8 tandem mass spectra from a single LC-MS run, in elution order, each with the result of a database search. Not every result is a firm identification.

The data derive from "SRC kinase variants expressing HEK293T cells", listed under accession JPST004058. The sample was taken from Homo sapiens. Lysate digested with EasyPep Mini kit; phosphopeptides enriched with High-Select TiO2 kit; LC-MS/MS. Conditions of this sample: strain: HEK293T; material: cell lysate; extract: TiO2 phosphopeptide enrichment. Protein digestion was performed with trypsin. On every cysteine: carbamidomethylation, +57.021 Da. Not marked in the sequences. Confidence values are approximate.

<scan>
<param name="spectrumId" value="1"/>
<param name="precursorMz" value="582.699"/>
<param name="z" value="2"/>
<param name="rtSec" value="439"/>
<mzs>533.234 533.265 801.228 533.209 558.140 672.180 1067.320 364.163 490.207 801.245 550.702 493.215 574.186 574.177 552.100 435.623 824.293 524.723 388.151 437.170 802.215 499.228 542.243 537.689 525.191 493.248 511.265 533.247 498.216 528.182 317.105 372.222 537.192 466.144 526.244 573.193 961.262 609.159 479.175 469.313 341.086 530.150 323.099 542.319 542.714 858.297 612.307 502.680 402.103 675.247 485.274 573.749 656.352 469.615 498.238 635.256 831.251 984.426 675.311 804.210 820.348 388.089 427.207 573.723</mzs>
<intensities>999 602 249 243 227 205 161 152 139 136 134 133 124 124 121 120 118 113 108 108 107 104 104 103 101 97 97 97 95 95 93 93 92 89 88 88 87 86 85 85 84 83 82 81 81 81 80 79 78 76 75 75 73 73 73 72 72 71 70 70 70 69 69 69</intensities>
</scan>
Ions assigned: 801.228 (b6) | 558.140 (b4) | 672.180 (b5) | 1067.320 (y8) | 364.163 (y3) | 493.215 (y4) | 574.186 (precursor-NH3++) | 824.293 (y7) | 961.262 (b7) | 341.086 (b2)
Plausible peptides:
1. PY(ph)GCNECGK [0.60]
2. PY(ph)ACNDCGK [0.30]
3. PY(ph)DCGQCGK [0.05]

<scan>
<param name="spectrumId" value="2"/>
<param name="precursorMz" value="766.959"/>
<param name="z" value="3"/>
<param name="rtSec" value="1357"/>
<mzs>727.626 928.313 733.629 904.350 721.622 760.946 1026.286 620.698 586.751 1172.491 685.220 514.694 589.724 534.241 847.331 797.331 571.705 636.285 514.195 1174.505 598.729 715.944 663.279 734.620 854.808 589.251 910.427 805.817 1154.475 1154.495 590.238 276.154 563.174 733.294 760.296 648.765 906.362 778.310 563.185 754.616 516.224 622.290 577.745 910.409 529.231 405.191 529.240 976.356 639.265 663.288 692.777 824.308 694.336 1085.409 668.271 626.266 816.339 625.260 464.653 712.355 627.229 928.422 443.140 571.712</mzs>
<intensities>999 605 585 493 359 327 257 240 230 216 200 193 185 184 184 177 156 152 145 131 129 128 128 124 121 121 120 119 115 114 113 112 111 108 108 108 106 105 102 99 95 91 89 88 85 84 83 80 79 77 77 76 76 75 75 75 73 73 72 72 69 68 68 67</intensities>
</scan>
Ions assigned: 760.946 (precursor-NH3+++) | 589.724 (y10-H3PO4++) | 534.241 (y4) | 663.279 (y5) | 276.154 (y2) | 516.224 (y4-H2O) | 405.191 (y3)
Plausible peptides:
1. GKAESSNSSSSDDSS(ph)EEEEEK via the M+1 peak [0.15]
2. GKAESSNSSSSDDS(ph)SEEEEEK via the M+1 peak [0.15]
3. GKAES(ph)SNSSSSDDSSEEEEEK via the M+1 peak [0.10]
4. GKAESS(ph)NSSSSDDSSEEEEEK via the M+1 peak [0.05]
5. anything else [0.55]

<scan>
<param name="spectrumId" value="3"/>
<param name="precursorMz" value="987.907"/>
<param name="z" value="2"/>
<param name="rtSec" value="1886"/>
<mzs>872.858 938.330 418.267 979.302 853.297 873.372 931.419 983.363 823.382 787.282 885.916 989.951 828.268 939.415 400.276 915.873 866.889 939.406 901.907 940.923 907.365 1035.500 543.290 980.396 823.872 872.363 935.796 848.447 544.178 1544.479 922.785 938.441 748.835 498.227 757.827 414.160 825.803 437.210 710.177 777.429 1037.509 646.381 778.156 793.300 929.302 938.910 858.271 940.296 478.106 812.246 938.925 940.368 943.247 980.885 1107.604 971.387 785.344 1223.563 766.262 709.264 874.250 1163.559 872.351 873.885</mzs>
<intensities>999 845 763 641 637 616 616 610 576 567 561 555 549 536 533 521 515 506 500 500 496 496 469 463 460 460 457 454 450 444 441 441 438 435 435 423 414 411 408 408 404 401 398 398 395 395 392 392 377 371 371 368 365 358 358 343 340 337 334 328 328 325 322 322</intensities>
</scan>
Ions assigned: 418.267 (y4) | 823.382 (y16-H3PO4++) | 939.415 (precursor-H3PO4++ isotope) | 915.873 (y17++) | 866.889 (y17-H3PO4++) | 939.406 (precursor-H3PO4++ isotope) | 907.365 (y17-NH3++) | 1035.500 (y9) | 872.363 (y16++) | 414.160 (internal PSDN) | 777.429 (y7) | 646.381 (y6) | 938.910 (precursor-H3PO4++) | 940.296 (b10) | 812.246 (b8) | 971.387 (b11-H3PO4) | 1163.559 (y11)
Plausible peptides:
1. SGSPSDNS(ph)GAEEMEVSLAK [0.65]
2. SGSPS(ph)DNSGAEEMEVSLAK [0.25]
Source protein: RAC-alpha serine/threonine-protein kinase (AKT1, P31749)

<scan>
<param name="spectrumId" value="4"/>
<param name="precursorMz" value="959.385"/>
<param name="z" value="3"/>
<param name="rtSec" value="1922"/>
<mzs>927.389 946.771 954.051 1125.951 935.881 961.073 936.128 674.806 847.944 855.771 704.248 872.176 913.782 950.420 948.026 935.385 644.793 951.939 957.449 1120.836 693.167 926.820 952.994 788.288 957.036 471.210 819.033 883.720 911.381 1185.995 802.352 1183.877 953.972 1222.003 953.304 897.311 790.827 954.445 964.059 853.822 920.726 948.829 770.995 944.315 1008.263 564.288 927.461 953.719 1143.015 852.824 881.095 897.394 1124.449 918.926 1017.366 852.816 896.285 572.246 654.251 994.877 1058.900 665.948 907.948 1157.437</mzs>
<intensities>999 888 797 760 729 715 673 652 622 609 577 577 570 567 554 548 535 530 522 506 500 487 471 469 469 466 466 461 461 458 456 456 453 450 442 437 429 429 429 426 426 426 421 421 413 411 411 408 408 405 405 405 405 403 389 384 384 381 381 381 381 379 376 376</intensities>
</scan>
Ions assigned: 788.288 (b13++) | 564.288 (b5) | 1124.449 (b19++) | 852.816 (b14++) | 572.246 (y4) | 1058.900 (b18-H2O++)
Plausible peptides:
1. AVQQHQHGY(ph)DSDEEVDSELGTWEH [0.40]
2. anything else [0.60]

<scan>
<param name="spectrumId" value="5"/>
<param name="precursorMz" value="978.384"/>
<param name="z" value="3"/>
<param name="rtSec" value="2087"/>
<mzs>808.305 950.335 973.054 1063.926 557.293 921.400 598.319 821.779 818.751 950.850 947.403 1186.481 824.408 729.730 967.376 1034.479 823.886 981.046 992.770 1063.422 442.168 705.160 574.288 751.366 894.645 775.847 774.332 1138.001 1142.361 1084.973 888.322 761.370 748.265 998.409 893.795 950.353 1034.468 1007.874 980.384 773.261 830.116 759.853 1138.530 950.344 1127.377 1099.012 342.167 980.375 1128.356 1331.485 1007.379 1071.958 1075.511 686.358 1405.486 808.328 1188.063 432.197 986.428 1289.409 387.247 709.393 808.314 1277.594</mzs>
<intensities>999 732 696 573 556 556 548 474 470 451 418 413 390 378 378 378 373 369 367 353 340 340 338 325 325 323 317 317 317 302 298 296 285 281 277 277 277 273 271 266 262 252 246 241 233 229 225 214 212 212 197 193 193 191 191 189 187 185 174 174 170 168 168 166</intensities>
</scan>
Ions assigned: 808.305 (y6) | 950.335 (b15++) | 1063.926 (b17++ isotope) | 921.400 (y7) | 1034.479 (y8) | 823.886 (y14++) | 1063.422 (b17++) | 574.288 (y9++) | 893.795 (b14++) | 759.853 (y13++) | 1331.485 (b21++) | 432.197 (y3)
Plausible peptides:
1. DHQDY(ph)CEVCQQGGEIILCDTCPR [0.90]
Mods: phosphorylation on Y5

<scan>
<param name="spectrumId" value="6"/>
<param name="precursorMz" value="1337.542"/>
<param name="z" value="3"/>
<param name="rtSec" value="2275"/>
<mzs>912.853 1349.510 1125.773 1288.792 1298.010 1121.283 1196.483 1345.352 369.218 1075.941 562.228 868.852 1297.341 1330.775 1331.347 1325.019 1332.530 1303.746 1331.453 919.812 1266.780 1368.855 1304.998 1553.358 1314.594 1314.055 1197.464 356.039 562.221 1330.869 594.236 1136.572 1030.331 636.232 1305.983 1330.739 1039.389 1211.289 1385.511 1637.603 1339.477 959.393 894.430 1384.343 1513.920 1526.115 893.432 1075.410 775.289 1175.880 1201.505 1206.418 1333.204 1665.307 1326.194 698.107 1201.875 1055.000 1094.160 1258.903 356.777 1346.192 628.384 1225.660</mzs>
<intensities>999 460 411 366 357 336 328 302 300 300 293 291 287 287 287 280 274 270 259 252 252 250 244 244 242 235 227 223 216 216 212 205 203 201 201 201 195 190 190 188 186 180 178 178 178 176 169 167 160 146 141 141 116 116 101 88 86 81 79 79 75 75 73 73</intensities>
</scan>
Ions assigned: nothing assigned
Plausible peptides: unknown

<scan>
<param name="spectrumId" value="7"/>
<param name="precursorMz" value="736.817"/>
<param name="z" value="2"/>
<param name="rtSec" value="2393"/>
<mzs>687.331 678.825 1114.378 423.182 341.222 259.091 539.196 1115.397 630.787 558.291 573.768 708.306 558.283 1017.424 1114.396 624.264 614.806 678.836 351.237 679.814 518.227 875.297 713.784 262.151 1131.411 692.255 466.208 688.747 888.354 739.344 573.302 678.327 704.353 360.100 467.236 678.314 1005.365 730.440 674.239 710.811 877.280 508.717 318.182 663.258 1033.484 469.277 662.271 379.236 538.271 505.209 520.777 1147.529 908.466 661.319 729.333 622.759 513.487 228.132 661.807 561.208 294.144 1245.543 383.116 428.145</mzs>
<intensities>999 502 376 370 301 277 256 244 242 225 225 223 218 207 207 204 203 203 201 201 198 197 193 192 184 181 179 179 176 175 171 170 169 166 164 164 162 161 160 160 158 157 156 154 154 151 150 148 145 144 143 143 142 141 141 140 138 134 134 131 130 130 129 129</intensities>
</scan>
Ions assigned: 687.331 (precursor-H3PO4++) | 341.222 (b3) | 1115.397 (y8-NH3 isotope) | 573.768 (y9-H3PO4++) | 708.306 (y5) | 1114.396 (y8-NH3) | 875.297 (y6) | 1131.411 (y8) | 469.277 (b4) | 622.759 (y9++) | 228.132 (b2)
Plausible peptides:
1. NLLQQS(ph)WEDMK via the M+1 peak [0.98]
Mods: phosphorylation on S6
Source protein: Disks large homolog 5 (DLG5, Q8TDM6)

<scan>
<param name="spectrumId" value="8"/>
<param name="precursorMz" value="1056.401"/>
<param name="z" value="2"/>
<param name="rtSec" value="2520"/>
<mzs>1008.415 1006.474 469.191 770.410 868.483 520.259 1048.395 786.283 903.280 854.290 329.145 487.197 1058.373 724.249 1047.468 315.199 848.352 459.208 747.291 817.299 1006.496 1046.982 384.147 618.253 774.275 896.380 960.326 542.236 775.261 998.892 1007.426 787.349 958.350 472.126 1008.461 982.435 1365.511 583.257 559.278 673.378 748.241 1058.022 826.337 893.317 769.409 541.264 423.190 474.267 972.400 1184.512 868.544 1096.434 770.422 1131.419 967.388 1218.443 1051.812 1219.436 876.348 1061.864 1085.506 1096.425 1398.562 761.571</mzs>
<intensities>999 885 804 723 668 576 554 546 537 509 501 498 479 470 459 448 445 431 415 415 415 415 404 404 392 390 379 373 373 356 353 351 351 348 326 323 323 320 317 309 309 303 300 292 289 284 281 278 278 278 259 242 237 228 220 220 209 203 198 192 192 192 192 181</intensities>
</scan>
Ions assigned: 469.191 (b4-H2O) | 903.280 (y7) | 487.197 (b4) | 459.208 (a4) | 747.291 (b6) | 618.253 (b5) | 1007.426 (precursor-H3PO4++) | 1365.511 (y11) | 1131.419 (y9) | 1218.443 (y10) | 1219.436 (y10 isotope) | 876.348 (b7-H2O) | 1096.425 (b9)
Plausible peptides:
1. EDELMEFSDLES(ph)DSEEK [0.60]
2. EDELMEFSDLESDS(ph)EEK [0.15]
3. anything else [0.25]